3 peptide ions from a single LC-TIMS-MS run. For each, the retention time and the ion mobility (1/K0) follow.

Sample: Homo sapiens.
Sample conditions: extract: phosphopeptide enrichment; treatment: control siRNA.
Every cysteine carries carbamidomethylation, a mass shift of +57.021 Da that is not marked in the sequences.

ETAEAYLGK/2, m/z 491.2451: 16.9 min, 1/K0 0.792
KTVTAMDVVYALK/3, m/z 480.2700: 33.8 min, 1/K0 0.778
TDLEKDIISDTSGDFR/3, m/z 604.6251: 32.1 min, 1/K0 0.808